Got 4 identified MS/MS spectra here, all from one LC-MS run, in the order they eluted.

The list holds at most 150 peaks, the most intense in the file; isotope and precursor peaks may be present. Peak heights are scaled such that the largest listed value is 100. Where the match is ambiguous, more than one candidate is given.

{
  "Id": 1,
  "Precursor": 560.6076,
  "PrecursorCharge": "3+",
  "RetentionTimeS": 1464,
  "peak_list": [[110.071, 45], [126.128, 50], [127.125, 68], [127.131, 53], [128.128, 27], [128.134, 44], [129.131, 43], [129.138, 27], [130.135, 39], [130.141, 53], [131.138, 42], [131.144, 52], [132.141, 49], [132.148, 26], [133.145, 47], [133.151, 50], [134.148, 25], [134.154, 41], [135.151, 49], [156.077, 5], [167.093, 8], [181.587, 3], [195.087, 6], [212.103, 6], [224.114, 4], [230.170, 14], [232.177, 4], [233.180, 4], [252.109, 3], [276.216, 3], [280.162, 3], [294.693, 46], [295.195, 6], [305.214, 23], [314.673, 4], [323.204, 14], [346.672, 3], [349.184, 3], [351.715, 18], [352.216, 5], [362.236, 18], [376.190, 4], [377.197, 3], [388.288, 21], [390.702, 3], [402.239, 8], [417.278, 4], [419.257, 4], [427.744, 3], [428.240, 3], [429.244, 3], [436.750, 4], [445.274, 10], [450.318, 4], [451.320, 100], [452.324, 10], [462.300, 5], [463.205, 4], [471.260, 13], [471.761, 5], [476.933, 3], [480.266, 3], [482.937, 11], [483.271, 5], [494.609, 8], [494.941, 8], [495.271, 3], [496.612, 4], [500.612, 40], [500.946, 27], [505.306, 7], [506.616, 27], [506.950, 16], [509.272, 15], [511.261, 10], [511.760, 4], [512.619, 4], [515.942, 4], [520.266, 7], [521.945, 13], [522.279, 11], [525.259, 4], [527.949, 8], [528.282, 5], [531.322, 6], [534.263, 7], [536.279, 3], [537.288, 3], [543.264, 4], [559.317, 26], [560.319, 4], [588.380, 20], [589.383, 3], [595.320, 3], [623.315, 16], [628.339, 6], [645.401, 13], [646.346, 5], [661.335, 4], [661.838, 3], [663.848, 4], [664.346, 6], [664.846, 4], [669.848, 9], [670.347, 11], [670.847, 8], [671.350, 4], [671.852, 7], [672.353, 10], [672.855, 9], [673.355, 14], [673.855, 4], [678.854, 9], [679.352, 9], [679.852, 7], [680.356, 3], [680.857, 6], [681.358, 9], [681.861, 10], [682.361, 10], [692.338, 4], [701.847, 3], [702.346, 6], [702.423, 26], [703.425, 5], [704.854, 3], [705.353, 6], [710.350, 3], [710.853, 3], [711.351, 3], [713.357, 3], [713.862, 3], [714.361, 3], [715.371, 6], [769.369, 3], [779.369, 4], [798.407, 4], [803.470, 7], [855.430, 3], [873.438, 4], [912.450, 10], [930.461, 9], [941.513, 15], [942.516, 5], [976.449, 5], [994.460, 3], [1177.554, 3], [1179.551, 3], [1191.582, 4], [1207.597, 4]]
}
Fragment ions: y_1 451.320, y_2 588.380, y_2^2 294.693, y_3 645.401, y_3^2 323.204, y_4 702.423, y_4^2 351.715, y_5 803.470, y_5^2 402.239, b_1 362.236, b_2 509.272, b_3 623.315, b_4 710.350, y_6-H3PO4^2 436.750, y_7-H3PO4^2 480.266, y_8-H3PO4^2 537.288, b_2-CH4SO 445.274, b_3-CH4SO 559.317, b_4-CH4SO 646.346, b_4-H2O 692.338, b_5-H3PO4 779.369, b_8-H3PO4 994.460, a_3 595.320, precursor-H3PO4^3 527.949, internal GH-CO 167.093, internal GH 195.087, internal GGH 252.109, imm H 110.071, whole tag 305.214, tag reporter 126.128, tag reporter 127.125, tag reporter 127.131, tag reporter 128.128, tag reporter 128.134, tag reporter 129.131, tag reporter 129.138, tag reporter 130.135, tag reporter 130.141, tag reporter 131.138, tag reporter 131.144, tag reporter 132.141, tag reporter 132.148, tag reporter 133.145, tag reporter 133.151, tag reporter 134.148, tag reporter 134.154, tag reporter 135.151, y_2^2 13C 295.195, y_4^2 13C 352.216, y_1 13C 452.324, precursor-H3PO4^3 13C 528.282, b_3-CH4SO 13C 560.319, y_2 13C 589.383, y_4 13C 703.425, b_4 13C 711.351
Candidate sequences:
#1 (+304.21)-GM(+15.99)NSS(+79.97)TGGHK(+304.21) - 0.95

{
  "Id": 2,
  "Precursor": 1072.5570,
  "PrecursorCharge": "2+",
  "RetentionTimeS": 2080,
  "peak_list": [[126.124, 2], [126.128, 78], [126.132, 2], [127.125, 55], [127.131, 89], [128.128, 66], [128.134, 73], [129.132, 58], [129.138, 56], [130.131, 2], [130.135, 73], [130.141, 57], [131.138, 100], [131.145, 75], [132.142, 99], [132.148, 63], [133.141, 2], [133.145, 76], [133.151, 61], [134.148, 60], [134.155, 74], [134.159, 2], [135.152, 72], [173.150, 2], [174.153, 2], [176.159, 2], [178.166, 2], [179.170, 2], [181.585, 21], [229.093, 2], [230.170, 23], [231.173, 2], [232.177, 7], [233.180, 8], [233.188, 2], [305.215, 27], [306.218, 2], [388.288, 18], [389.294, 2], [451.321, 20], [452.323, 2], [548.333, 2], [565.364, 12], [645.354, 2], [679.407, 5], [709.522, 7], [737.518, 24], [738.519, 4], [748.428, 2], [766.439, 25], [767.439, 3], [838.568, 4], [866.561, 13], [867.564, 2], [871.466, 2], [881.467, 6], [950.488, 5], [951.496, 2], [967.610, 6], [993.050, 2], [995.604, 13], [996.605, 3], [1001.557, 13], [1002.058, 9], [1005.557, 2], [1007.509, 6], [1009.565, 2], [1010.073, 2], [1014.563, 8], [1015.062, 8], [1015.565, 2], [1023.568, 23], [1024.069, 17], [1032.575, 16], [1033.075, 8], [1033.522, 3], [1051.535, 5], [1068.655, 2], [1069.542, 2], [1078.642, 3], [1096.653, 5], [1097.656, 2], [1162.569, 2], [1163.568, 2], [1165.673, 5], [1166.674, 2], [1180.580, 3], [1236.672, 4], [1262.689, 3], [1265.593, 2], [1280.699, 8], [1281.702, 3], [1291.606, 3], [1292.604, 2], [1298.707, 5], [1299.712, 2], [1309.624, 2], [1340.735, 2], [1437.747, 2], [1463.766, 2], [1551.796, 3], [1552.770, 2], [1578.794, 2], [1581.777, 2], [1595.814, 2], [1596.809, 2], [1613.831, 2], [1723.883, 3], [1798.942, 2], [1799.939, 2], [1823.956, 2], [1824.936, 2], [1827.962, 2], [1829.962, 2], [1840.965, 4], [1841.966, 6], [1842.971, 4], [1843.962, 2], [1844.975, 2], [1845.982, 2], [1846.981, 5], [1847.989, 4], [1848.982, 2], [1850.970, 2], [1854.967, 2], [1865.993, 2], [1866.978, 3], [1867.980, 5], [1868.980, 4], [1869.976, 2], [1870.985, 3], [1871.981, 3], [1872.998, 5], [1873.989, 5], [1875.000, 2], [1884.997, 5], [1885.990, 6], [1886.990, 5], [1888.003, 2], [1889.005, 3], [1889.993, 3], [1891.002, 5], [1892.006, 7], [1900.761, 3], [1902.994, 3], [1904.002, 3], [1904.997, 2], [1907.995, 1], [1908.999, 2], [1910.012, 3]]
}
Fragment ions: y_1 451.321, y_2 565.364, y_3 679.407, y_4 766.439, y_5 881.467, b_1 737.518, b_2 866.561, b_3 995.604, b_4 1096.653, y_2-NH3 548.333, y_4-H2O 748.428, y_6-H3PO4 950.488, y_7-H3PO4 1051.535, y_8-H3PO4 1180.580, y_9-H3PO4 1309.624, b_4-H2O 1078.642, b_5-H3PO4 1165.673, b_6-H3PO4 1280.699, b_9-H3PO4 1595.814, a_1 709.522, a_2 838.568, a_3 967.610, a_4 1068.655, precursor-H3PO4^2 1023.568, whole tag 305.215, tag reporter 126.124, tag reporter 126.128, tag reporter 126.132, tag reporter 127.125, tag reporter 127.131, tag reporter 128.128, tag reporter 128.134, tag reporter 129.132, tag reporter 129.138, tag reporter 130.131, tag reporter 130.135, tag reporter 130.141, tag reporter 131.138, tag reporter 131.145, tag reporter 132.142, tag reporter 132.148, tag reporter 133.141, tag reporter 133.145, tag reporter 133.151, tag reporter 134.148, tag reporter 134.155, tag reporter 134.159, tag reporter 135.152, whole tag 13C 306.218, y_1 13C 452.323, b_1 13C 738.519, y_4 13C 767.439, b_2 13C 867.564, y_6-H3PO4 13C 951.496, b_3 13C 996.605, precursor-H3PO4^2 13C 1024.069, b_4 13C 1097.656, b_5-H3PO4 13C 1166.674, b_6-H3PO4 13C 1281.702, b_9-H3PO4 13C 1596.809
Candidate sequences:
#1 (+304.21)-K(+304.21)EETS(+79.97)DSNNK(+304.21) - 0.99

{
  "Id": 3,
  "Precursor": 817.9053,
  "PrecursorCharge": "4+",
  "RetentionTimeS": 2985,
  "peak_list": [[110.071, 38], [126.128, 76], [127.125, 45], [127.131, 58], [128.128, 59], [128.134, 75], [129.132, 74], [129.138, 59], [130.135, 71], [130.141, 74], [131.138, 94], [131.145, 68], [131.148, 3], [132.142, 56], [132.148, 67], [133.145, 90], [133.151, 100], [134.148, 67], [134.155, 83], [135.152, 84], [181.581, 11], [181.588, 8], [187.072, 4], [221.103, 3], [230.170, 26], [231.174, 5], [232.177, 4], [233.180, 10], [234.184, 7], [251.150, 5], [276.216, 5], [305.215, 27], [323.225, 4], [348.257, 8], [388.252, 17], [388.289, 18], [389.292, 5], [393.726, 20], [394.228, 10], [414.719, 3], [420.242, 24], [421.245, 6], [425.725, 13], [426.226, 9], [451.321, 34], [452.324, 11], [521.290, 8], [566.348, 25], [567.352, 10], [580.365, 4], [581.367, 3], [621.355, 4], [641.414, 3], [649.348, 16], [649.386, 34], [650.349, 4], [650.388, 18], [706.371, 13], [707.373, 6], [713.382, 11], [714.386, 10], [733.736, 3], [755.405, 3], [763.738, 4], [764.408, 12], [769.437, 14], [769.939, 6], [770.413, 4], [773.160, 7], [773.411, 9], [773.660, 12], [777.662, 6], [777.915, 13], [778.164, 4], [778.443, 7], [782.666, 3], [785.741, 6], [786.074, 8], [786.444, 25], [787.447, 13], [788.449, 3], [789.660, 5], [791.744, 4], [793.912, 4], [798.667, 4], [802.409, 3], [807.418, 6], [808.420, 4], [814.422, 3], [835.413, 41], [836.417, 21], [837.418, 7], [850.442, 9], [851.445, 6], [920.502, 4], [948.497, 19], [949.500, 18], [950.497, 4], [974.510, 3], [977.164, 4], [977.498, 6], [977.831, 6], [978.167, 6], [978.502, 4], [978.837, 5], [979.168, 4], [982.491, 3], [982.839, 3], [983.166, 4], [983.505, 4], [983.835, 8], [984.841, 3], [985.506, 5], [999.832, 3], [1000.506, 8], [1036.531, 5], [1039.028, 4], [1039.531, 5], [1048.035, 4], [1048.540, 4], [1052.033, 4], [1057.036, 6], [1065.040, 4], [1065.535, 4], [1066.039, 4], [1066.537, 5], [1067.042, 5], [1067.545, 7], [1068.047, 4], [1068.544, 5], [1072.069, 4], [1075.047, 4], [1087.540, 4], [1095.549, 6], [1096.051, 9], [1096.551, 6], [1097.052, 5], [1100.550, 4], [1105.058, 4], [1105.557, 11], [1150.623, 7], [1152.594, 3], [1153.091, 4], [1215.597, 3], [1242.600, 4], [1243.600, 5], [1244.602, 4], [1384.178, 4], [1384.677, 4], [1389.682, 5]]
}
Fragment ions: y_1 451.321, y_2 566.348, y_3 713.382, y_4 850.442, y_4^2 425.725, b_1 420.242, b_2 521.290, b_3 649.348, b_4 706.371, b_5 835.413, b_6 948.497, y_3-CH4SO 649.386, y_4-CH4SO 786.444, y_4-CH4SO^2 393.726, a_3 621.355, a_5 807.418, a_6 920.502, imm H 110.071, whole tag 305.215, tag reporter 126.128, tag reporter 127.125, tag reporter 127.131, tag reporter 128.128, tag reporter 128.134, tag reporter 129.132, tag reporter 129.138, tag reporter 130.135, tag reporter 130.141, tag reporter 131.138, tag reporter 131.145, tag reporter 131.148, tag reporter 132.142, tag reporter 132.148, tag reporter 133.145, tag reporter 133.151, tag reporter 134.148, tag reporter 134.155, tag reporter 135.152, y_4-CH4SO^2 13C 394.228, b_1 13C 421.245, y_4^2 13C 426.226, y_1 13C 452.324, y_2 13C 567.352, b_3 13C 650.349, y_3-CH4SO 13C 650.388, b_4 13C 707.373, y_3 13C 714.386, y_4-CH4SO 13C 787.447, y_4-CH4SO 13C2 788.449, a_5 13C 808.420, b_5 13C 836.417, b_5 13C2 837.418, y_4 13C 851.445, b_6 13C 949.500, b_6 13C2 950.497
Candidate sequences:
#1 (+304.21)-DTQGELSS(+79.97)QK(+304.21)GNEENIHM(+15.99)DK(+304.21) - 0.90
#2 (+304.21)-DTQGELS(+79.97)SQK(+304.21)GNEENIHM(+15.99)DK(+304.21) - 0.10

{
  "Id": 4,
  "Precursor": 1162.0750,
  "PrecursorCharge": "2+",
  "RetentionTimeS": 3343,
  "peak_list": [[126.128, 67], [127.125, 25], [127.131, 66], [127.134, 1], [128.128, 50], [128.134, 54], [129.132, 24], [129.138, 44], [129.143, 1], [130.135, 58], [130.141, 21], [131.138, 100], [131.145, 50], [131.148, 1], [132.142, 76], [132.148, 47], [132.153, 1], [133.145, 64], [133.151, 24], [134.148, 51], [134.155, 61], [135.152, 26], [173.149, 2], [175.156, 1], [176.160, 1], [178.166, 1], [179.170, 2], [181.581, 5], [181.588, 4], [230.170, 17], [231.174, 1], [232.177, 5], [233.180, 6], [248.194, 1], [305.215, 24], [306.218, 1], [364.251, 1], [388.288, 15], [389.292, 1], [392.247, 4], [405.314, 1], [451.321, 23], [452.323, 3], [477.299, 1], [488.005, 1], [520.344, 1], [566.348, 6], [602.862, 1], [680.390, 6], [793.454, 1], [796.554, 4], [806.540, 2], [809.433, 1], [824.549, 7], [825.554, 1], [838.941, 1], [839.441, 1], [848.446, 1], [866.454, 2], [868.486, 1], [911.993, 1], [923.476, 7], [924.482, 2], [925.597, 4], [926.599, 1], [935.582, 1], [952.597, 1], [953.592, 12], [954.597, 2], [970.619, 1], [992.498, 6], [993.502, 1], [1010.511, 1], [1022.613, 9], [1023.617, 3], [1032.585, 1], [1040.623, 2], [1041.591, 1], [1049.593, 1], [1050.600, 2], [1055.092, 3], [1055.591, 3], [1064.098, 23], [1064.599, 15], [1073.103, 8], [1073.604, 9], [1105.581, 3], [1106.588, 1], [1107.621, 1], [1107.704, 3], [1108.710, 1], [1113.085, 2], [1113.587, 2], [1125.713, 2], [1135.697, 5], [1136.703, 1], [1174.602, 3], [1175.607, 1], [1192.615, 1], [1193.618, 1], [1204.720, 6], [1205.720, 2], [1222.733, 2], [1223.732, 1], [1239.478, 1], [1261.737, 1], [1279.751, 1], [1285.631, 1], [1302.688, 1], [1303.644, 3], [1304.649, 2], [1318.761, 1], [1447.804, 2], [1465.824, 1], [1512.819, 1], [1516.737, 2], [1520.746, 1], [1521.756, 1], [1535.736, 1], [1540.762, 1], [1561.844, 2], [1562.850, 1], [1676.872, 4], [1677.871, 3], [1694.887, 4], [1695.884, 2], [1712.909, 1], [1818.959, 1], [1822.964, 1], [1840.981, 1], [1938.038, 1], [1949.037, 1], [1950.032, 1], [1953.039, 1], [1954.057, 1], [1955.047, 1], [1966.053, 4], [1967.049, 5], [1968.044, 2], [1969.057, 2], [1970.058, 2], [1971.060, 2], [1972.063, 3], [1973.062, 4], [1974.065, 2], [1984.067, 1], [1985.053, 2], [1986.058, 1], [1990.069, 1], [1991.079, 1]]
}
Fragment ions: y_1 451.321, y_2 566.348, y_3 680.390, y_4 809.433, y_5 866.454, y_6 923.476, b_1 392.247, b_2 824.549, b_3 953.592, y_5-H2O 848.446, y_7-H3PO4 992.498, y_8-H3PO4 1105.581, b_2-H2O 806.540, b_3-H2O 935.582, b_4-H3PO4 1022.613, b_5-H3PO4 1135.697, b_6-H3PO4 1302.688, a_1 364.251, a_2 796.554, a_3 925.597, precursor-H3PO4^2 1113.085, whole tag 305.215, tag reporter 126.128, tag reporter 127.125, tag reporter 127.131, tag reporter 127.134, tag reporter 128.128, tag reporter 128.134, tag reporter 129.132, tag reporter 129.138, tag reporter 129.143, tag reporter 130.135, tag reporter 130.141, tag reporter 131.138, tag reporter 131.145, tag reporter 131.148, tag reporter 132.142, tag reporter 132.148, tag reporter 132.153, tag reporter 133.145, tag reporter 133.151, tag reporter 134.148, tag reporter 134.155, tag reporter 135.152, whole tag 13C 306.218, y_1 13C 452.323, b_2 13C 825.554, y_6 13C 924.482, a_3 13C 926.599, b_3 13C 954.597, y_7-H3PO4 13C 993.502, b_4-H3PO4 13C 1023.617, y_8-H3PO4 13C 1106.588, precursor-H3PO4^2 13C 1113.587, b_5-H3PO4 13C 1136.703
Candidate sequences:
#1 (+304.21)-SK(+304.21)ES(+79.97)LS(+79.97)GGENDK(+304.21) - 0.99

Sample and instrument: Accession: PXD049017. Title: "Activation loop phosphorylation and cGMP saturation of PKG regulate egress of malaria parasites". The origin of the sample is Plasmodium falciparum 3D7. Saponin-lysed schizonts, urea extraction, LysC/trypsin digestion, TMTpro 18-plex labelling, SMOAC (TiO2 and Fe-NTA) phosphopeptide enrichment, high-pH reversed-phase fractionation; nanoLC on 50 cm EASY-Spray column, Orbitrap DDA with HCD MS2 and SPS MS3. The protease used was trypsin. Instrument: Orbitrap Eclipse (fragmentation by HCD).